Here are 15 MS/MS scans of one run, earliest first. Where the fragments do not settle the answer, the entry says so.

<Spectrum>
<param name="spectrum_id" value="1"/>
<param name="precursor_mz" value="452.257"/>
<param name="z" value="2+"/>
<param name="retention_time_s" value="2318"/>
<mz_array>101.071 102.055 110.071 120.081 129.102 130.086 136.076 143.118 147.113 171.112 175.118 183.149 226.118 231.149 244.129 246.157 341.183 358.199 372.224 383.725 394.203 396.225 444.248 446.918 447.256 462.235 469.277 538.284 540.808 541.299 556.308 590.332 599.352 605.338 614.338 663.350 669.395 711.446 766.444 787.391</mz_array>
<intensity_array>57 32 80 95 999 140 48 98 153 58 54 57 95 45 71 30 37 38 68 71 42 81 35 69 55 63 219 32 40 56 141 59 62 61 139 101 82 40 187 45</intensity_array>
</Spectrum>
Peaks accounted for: a2 143.118; y5 605.338; b2 171.112; immonium Q 101.071; y1 175.118; y7-NH3 2+ 394.203; y2 246.157
Suggested sequence: VAQM(+15.99)VIAR
How sure: good, 90%
Modifications: oxidation on M4 | Bond coverage: 4 of 7 | Measured neutral mass: 902.499 Da

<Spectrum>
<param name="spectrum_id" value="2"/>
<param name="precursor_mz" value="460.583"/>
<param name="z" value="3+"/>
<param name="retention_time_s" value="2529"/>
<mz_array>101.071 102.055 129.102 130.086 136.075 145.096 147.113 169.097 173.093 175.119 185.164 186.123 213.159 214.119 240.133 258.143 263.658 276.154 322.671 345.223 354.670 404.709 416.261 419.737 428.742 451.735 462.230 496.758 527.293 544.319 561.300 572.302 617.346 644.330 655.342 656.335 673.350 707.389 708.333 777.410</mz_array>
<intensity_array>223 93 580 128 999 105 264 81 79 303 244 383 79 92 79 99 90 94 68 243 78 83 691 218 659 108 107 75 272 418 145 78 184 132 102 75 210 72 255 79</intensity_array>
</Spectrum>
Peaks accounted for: immonium Y 136.075; y4 416.261; y5 544.319; y1 175.119; y5-NH3 527.293; y3 345.223; immonium Q 101.071; b6 673.350; b6-H2O 655.342; immonium E 102.055; b5 572.302; y6 707.389
Suggested sequence: SNKLETYQAAVR
How sure: good, 90%
Modifications: none | Bond coverage: 6 of 11 | Measured neutral mass: 1378.727 Da

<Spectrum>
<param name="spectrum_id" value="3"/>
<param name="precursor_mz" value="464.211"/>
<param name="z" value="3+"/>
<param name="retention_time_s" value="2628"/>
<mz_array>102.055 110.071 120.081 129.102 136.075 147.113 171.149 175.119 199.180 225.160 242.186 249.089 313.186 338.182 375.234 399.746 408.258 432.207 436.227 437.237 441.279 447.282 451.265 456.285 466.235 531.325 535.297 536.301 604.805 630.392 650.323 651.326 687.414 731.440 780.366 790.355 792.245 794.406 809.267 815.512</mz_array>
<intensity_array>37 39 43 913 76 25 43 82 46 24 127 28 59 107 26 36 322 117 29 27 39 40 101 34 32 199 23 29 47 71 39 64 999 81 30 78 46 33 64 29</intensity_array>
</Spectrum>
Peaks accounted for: y2 338.182; y3 451.265; y1 175.119; immonium Y 136.075; b7-H2O 809.267; immonium H 110.071; a1 102.055; y6 794.406; y7 2+ 466.235
Suggested sequence: ENDTHDDIIYR
How sure: good, 90%
Modifications: none | Bond coverage: 5 of 10 | Measured neutral mass: 1389.611 Da
Probable co-eluting peptide: LKGVGVLSR, 2+, precursor 464.80. Ions: b2 242.186; y3 375.234; y5 531.325; y6 630.392; y7 687.414; y8 815.512

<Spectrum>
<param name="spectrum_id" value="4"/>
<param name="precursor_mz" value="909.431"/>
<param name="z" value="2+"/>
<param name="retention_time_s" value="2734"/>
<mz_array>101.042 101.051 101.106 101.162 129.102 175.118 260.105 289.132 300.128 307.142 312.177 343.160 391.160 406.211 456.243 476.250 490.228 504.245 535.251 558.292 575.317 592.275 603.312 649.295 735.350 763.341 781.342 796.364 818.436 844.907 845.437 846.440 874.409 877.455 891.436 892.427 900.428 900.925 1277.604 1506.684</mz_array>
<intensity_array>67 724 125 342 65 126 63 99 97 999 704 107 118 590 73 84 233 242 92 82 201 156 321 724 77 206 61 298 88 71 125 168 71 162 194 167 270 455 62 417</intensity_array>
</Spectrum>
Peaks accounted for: y2 312.177; p-NH3 2+ 900.925; b14 1506.684; p-H2O 2+ 900.428; y1 175.118; y15 2+ 844.907
Suggested sequence: ERAPMYVVGETTGDHR
How sure: tentative, 60%
Measured neutral mass: 1816.847 Da

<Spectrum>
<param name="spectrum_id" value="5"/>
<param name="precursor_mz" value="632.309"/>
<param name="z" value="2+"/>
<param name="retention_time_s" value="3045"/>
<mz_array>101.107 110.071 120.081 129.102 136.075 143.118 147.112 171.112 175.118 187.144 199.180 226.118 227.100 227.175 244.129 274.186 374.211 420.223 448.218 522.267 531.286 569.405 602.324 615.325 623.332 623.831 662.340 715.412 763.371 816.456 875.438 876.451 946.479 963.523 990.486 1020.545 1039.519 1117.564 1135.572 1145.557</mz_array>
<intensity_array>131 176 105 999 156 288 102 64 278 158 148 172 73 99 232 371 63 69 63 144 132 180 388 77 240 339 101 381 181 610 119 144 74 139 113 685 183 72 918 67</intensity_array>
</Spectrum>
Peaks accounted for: y6 715.412; y2 274.186; y1 175.118; immonium Y 136.075; y9 2+ 522.267; y7 875.438; y8 946.479
Suggested sequence: YGPAC(+57.02)EQALVR
How sure: firm, 99%
Modifications: carbamidomethylation on C5 | Bond coverage: 6 of 10 | Measured neutral mass: 1262.603 Da
Probable co-eluting peptide: KDGFTLAQEVR, 2+, precursor 632.34. Ions: b2 244.129; b4 448.218; y4 531.286; y5 602.324; y7 816.456; y8 963.523; b9 990.486; y9 1020.545; y10 1135.572

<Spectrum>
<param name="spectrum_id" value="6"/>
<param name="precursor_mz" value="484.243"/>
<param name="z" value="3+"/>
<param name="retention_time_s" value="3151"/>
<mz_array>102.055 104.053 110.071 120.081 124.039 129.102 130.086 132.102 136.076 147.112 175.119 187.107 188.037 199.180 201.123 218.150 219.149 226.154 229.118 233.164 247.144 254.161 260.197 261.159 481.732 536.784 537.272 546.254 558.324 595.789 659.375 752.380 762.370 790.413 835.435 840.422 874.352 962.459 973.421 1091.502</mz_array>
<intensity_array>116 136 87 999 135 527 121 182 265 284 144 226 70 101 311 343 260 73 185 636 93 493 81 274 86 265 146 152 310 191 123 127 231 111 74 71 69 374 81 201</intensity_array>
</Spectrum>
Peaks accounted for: immonium F 120.081; a2 233.164; y1-H2O 129.102; y9 962.459; y2 218.150; y2-NH3 201.123; y5 558.324; y1 147.112; b2 261.159; int(FV-CO) 219.149; y10 1091.502; y11 2+ 595.789; int(VE) 229.118; y10 2+ 546.254; immonium M 104.053; y6 659.375; y1-NH3 130.086; immonium E 102.055; y7 790.413; int(FV) 247.144; y9 2+ 481.732; int(PK) 226.154
Suggested sequence: LFVEGDMTPKDAK
How sure: firm, 99%
Modifications: none | Bond coverage: 8 of 12 | Measured neutral mass: 1449.707 Da

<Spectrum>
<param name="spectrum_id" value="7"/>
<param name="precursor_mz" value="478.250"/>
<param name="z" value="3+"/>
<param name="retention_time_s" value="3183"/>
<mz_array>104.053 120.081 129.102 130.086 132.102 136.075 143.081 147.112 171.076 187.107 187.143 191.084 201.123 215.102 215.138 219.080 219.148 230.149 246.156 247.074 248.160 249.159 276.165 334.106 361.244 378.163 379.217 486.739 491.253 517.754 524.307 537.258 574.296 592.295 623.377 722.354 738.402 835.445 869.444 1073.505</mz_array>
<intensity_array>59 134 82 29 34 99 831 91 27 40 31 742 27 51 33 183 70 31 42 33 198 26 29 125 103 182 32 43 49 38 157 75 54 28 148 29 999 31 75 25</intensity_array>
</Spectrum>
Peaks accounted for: immonium F 120.081; y10 2+ 537.258; a2 219.148; immonium M 104.053; y9 2+ 486.739; y10 1073.505
Suggested sequence: VFITGSNAHMLSR
How sure: tentative, 60%
Lower-ranked matches: LTSDNLTLQNNAK picked at isotope +1 [speculative, 5%]
More than one sequence is compatible with the scan.
Measured neutral mass: 1431.728 Da
Probable co-eluting peptide: SMDVYITK, 2+, precursor 478.74. Ions: y1 147.112; b2 219.080; y2 248.160; b3 334.106; y3 361.244; y4 524.307; y5 623.377; y6 738.402; y7 869.444

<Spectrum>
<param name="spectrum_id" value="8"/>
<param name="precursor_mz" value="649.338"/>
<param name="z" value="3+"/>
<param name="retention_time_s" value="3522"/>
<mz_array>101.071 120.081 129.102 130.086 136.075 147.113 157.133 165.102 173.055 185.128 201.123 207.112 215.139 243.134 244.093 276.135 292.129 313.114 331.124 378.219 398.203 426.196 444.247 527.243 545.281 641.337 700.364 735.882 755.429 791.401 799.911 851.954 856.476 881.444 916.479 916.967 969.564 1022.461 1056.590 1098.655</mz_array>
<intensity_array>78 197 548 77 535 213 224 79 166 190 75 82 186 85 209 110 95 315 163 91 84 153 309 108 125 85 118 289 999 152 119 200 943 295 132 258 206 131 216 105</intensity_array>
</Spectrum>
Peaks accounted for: y1-H2O 129.102; immonium Y 136.075; y15 2+ 881.444; y13 2+ 735.882; y16 2+ 916.967; a2 157.133; y1 147.113; immonium F 120.081; b2 185.128; y14-NH3 2+ 791.401; y14 2+ 799.911; y12 2+ 700.364; immonium Q 101.071; y1-NH3 130.086
Suggested sequence: LAYQAGNLDKAESYFKK
How sure: tentative, 45%
Lower-ranked matches: LAYQAGNIDKAESYFKK [tentative, 45%]
Leucine and isoleucine cannot be told apart here.
Measured neutral mass: 1944.992 Da

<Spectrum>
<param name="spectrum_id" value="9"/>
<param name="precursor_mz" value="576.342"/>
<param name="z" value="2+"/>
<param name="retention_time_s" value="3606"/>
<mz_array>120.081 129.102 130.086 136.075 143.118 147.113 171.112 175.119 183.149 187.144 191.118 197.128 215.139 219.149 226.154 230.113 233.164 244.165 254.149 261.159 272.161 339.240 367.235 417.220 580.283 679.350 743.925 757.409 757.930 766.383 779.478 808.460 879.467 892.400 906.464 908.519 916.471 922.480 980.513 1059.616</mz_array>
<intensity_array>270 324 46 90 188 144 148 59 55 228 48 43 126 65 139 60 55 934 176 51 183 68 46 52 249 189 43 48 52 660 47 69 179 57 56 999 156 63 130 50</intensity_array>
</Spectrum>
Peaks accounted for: b8 908.519; y2 244.165; y1-H2O 129.102; y5 2+ 272.161; y1 147.113; y2-H2O 226.154; a2 215.139; y1-NH3 130.086
Suggested sequence: ELRIPLADPK
How sure: good, 90%
Modifications: none | Bond coverage: 3 of 9 | Measured neutral mass: 1150.669 Da
Probable co-eluting peptide: GLTLSVYQNR, 2+, precursor 575.81. Ions: b2 171.112; y1 175.119; y3 417.220; y4 580.283; y5 679.350; y6 766.383; y7 879.467; y8 980.513

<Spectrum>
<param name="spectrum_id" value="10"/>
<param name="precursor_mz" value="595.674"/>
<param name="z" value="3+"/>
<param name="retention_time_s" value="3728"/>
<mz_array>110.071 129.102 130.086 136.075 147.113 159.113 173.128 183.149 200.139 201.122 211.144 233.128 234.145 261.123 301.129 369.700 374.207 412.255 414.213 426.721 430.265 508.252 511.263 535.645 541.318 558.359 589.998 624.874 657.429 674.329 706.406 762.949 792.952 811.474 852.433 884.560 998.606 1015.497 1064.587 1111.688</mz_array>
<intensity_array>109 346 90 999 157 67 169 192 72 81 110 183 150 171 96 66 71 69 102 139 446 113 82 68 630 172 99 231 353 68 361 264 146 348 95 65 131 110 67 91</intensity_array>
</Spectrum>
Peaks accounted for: y1-H2O 129.102; a2 173.128; y1 147.113; y15 2+ 792.952; p-NH3 3+ 589.998; y1-NH3 130.086; b2 201.122; y2-H2O 200.139
Suggested sequence: TVAKVDEAAEALKQIAK
How sure: tentative, 60%
Measured neutral mass: 1784.000 Da

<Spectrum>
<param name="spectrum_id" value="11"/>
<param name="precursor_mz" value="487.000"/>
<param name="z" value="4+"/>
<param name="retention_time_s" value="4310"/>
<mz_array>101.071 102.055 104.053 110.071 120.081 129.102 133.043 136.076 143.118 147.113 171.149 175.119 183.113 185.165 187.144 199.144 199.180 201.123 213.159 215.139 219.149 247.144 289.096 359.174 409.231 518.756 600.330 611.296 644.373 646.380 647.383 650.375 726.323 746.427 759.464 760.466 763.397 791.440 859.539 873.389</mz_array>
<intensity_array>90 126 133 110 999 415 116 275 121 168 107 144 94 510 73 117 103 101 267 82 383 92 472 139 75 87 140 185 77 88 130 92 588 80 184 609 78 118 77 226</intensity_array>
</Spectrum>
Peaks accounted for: immonium F 120.081; y1 175.119; y11 2+ 600.330; immonium E 102.055; immonium C(cam) 133.043; immonium H 110.071; y6 650.375; y3 409.231
Suggested sequence: NFNC(+57.02)PIELLGHGALPHR
How sure: good, 90%
Modifications: carbamidomethylation on C4 | Bond coverage: 4 of 16 | Measured neutral mass: 1943.971 Da

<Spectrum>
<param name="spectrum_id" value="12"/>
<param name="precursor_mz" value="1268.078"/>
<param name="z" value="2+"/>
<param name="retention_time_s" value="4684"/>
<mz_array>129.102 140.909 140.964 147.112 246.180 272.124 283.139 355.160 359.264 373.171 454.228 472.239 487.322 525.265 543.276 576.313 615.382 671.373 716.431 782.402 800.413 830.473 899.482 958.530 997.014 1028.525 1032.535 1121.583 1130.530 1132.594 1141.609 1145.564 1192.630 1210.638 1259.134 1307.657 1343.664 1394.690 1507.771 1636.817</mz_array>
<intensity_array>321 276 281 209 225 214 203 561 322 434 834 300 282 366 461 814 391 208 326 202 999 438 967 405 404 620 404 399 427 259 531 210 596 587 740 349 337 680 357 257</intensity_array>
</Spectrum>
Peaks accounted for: y5 576.313; y22 2+ 1130.530; y1-H2O 129.102; y1 147.112
Suggested sequence: QFPNATYTVNGYADSATGTPAFNK
How sure: tentative, 60%
Measured neutral mass: 2534.141 Da

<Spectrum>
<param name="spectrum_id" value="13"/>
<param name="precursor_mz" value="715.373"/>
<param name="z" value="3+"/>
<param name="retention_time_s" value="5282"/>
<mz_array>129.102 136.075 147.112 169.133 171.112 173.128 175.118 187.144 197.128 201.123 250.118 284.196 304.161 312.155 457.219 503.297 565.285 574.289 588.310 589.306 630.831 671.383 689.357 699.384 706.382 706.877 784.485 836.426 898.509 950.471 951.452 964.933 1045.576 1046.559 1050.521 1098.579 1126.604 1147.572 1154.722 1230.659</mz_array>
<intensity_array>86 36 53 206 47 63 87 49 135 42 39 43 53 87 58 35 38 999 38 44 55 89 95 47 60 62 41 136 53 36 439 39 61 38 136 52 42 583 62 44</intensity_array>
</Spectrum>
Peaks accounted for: y1-H2O 129.102; b13 2+ 706.877; y1 147.112; b10 1098.579
Suggested sequence: RLETVEEAGIKEGDEIEVK
How sure: tentative, 60%
Measured neutral mass: 2143.097 Da
Probable co-eluting peptide: SIGQFNLSGIAPAR, 2+, precursor 715.89. Ions: y1 175.118; b2 201.123; y7 671.383; y9 898.509; y10 1045.576; y12 1230.659

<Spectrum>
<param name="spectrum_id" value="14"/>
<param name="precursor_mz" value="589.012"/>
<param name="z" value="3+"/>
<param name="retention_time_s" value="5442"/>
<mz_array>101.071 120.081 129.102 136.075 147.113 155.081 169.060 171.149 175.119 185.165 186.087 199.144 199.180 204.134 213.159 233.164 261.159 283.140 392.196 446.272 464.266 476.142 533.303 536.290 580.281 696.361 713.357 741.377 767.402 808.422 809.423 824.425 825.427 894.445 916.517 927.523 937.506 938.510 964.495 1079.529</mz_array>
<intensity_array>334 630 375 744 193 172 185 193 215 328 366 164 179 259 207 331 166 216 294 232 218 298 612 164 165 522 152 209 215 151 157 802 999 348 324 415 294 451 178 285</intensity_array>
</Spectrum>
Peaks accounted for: y9 927.523; immonium Q 101.071; y9 2+ 464.266; y1 175.119; a2 171.149; b2 199.144
Suggested sequence: VVLIGQEVPEASIAIAR
How sure: tentative, 60%
Measured neutral mass: 1764.014 Da
Probable co-eluting peptide: GQTGQQLLLGAYSALSR, 3+, precursor 588.32. Ions: b2 186.087; y4 446.272; y5 533.303; b7 713.357; y7 767.402; y8 824.425; y9 937.506

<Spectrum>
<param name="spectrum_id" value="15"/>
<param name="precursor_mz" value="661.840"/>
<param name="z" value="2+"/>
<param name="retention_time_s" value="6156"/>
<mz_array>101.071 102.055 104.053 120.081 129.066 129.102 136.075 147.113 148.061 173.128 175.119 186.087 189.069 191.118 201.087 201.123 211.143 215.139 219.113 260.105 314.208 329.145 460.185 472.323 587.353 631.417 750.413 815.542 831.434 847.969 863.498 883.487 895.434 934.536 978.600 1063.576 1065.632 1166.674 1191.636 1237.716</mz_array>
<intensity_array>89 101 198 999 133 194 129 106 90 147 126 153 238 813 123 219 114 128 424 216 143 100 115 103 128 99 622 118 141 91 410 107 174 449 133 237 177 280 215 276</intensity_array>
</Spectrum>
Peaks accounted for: y6 750.413; y8 934.536; y7 863.498; b2 189.069; y9 1063.576; b3 260.105; y11 1191.636; immonium M 104.053; immonium Y 136.075; y5 587.353; y1 175.119; b5 460.185; y4 472.323; immonium E 102.055; int(GAEA) 329.145
Suggested sequence: MGAEAIYDLLAR
How sure: firm, 99%
Modifications: none | Bond coverage: 9 of 11 | Measured neutral mass: 1321.665 Da
Probable co-eluting peptide: AFAGADTLATSYALATAIKK, 3+, precursor 662.03. Ions: y1 147.113; b2 219.113; y6 631.417; y9 978.600; y10 1065.632; y11 1166.674; y12 1237.716

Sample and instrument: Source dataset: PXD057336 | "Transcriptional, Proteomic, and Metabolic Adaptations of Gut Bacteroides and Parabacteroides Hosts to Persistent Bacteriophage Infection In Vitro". Proteins were subjected to digestion with trypsin. The instrument in this experiment was Orbitrap Exploris 480; ions were fragmented by HCD.